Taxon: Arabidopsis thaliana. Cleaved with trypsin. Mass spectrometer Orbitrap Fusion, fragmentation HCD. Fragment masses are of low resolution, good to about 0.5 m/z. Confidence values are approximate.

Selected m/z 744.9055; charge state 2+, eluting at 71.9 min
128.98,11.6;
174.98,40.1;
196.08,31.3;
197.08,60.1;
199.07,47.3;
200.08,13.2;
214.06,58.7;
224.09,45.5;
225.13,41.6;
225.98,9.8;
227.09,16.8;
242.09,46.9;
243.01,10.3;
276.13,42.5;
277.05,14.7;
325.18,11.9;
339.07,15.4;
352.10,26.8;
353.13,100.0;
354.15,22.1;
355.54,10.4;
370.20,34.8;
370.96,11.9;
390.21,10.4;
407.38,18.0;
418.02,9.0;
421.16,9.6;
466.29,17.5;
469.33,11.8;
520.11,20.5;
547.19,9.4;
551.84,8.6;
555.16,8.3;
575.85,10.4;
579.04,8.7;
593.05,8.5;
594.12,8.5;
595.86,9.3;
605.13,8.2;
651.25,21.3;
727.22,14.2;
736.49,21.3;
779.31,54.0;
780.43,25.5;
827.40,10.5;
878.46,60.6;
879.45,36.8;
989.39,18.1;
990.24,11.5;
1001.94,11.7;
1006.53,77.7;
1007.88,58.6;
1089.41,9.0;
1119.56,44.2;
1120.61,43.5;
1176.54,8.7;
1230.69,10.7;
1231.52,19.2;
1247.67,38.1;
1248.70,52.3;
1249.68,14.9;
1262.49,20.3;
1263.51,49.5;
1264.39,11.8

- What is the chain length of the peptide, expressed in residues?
  Residues: 12.

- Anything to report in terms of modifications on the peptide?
  No, nothing to report.

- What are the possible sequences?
  QLQLQVQMLTMR (confidence 99%)

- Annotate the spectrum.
  * 174.98 = y1
* 214.06 = a2
* 224.09 = b2-H2O
* 242.09 = b2
* 352.10 = b3-H2O
* 353.13 = b3-NH3
* 354.15 = b3-NH3 isotope
* 370.20 = b3
* 390.21 = y6^2 or y3-NH3
* 466.29 = b4-NH3
* 520.11 = y4
* 651.25 = y5
* 779.31 = y6
* 780.43 = y6 isotope
* 878.46 = y7
* 879.45 = y7 isotope
* 1006.53 = y8
* 1119.56 = y9
* 1247.67 = y10

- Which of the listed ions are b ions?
  b2 and b3.

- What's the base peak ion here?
  The ion b3-NH3 accounts for m/z 353.13: the first 3 residues (QLQ), charge 1+ after loss of ammonia.

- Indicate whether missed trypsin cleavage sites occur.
  It has none.